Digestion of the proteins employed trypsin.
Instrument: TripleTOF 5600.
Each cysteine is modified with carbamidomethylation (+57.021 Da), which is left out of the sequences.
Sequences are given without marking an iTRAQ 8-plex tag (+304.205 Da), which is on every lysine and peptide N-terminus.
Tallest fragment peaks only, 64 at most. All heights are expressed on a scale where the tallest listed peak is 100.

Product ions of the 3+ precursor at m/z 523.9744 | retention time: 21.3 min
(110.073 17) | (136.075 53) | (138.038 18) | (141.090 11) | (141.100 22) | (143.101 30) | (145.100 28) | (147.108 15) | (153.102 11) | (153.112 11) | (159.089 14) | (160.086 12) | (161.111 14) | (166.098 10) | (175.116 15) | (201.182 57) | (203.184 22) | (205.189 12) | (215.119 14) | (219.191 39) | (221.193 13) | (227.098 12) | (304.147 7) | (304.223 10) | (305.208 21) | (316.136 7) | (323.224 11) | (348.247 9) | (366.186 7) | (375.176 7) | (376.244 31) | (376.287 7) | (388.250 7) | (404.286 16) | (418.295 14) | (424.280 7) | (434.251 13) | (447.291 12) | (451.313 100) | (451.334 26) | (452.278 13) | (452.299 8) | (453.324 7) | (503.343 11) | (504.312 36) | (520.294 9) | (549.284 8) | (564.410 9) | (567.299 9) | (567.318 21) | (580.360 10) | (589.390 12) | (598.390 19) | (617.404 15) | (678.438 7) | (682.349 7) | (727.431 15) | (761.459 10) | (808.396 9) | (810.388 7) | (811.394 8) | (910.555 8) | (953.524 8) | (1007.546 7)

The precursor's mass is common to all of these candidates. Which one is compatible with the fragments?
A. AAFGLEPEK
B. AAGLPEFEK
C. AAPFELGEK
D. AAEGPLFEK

B. b and y ions with a match: 4 for A, 8 for B, 4 for C and 5 for D.

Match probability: 99%
Assignments: 451.313 is y1, 504.312 is b3, 376.244 is b1, 617.404 is b4, 727.431 is y3, 447.291 is b2, 580.360 is y2, 953.524 is y5